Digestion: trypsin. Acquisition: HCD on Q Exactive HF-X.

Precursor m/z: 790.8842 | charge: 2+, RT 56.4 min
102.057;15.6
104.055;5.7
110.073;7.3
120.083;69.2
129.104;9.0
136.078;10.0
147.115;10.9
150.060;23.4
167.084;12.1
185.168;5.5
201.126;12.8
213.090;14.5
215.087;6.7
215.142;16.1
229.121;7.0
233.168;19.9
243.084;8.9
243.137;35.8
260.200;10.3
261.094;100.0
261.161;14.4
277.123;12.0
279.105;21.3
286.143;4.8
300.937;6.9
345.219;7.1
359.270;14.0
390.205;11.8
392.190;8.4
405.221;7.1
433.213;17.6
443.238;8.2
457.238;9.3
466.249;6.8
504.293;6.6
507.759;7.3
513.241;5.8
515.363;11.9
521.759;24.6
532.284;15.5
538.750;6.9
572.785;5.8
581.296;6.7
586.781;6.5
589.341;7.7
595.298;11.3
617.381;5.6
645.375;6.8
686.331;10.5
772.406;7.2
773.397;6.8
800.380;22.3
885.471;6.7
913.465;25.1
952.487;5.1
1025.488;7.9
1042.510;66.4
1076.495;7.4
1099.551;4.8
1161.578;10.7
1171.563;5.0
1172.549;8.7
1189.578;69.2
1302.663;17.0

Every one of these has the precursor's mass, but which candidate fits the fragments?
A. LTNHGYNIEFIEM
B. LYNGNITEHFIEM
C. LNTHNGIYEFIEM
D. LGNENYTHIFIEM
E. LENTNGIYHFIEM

A fits best.

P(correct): 0.99
What each peak is: y1 at 150.060; y2 at 279.105; y3 at 392.190; b2 at 215.142; b4 at 466.249; b6 at 686.331; b7 at 800.380; b8 at 913.465; b8²⁺ at 457.238; b9 at 1042.510; b9²⁺ at 521.759; b10 at 1189.578; b10²⁺ at 595.298; b11 at 1302.663; y2-H2O at 261.094; b9-NH3 at 1025.488; b9-NH3²⁺ at 513.241; b10-H2O at 1171.563; b10-NH3 at 1172.549; b10-NH3²⁺ at 586.781; a8 at 885.471; a10 at 1161.578; FI-CO internal at 233.168; IE internal at 243.137; FI internal at 261.161; EF internal at 277.123; IEF internal at 390.205; E immonium at 102.057; M immonium at 104.055; H immonium at 110.073; F immonium at 120.083; Y immonium at 136.078